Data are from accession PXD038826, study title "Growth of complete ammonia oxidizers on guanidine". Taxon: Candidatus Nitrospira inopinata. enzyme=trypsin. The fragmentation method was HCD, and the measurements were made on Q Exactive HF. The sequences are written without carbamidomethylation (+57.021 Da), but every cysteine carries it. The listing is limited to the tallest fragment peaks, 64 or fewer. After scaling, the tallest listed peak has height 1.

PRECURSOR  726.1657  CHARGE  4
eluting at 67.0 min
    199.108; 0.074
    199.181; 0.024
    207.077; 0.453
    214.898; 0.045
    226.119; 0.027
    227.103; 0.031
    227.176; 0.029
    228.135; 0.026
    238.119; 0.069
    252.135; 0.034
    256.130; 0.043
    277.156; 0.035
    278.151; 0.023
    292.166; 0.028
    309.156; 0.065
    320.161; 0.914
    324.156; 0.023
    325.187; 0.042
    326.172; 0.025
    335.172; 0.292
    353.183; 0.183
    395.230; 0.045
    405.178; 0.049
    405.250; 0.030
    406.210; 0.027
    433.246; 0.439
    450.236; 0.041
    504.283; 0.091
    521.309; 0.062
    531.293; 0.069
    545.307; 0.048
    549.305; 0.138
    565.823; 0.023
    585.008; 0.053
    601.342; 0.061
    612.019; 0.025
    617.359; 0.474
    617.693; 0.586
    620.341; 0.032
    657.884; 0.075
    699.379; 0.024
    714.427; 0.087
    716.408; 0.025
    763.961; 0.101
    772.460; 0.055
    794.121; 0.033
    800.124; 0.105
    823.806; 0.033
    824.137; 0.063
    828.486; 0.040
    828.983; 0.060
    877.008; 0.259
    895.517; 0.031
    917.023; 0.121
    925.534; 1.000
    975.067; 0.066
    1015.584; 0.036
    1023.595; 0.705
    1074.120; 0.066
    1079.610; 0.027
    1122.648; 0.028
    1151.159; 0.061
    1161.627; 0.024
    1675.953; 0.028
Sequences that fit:
1. [Carbamyl]-YLLAPGPTPVPPEVLLAMARPIIHHR (very likely)
Molecular formula: C135H217N37O32S | Bond coverage: 17 of 25 | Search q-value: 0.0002 | Protein: Soluble hydrogenase, small subunit (NITINOP_2642, A0A0S4KWQ8) | Position in protein: 5-30 | Organism: Candidatus Nitrospira | Observed mass: 2900.634 Da | Order not fixed by the main ion series: L16-A17, M18-R20, P21-R26
Peak labels:
199.108: internal-PT
199.181: internal-LL-CO
207.077: b_1
226.119: internal-APG
227.103: internal-PE
227.176: internal-LL
238.119: internal-GPT-H2O
252.135: internal-PGP
256.130: internal-GPT
292.166: a_2
320.161: b_2
324.156: internal-PPE
326.172: internal-PEV
353.183: internal-PGPT
395.230: internal-PTPV
405.250: a_3
433.246: b_3
450.236: internal-PGPTP
504.283: b_4
549.305: internal-PGPTPV
565.823: y_9++
585.008: y_15+++
601.342: b_5
617.359: y_16+++
617.693: y_16+++ isotope
657.884: y_11++
714.427: y_12++
763.961: y_13++
772.460: y_6
800.124: y_22+++
823.806: y_23+++
824.137: y_23+++ isotope
828.486: y_14++
828.983: y_14++ isotope
877.008: y_15++
917.023: y_16-NH3++
925.534: y_16++
975.067: y_17++
1023.595: y_18++
1074.120: y_19++
1122.648: y_20++
1151.159: y_21++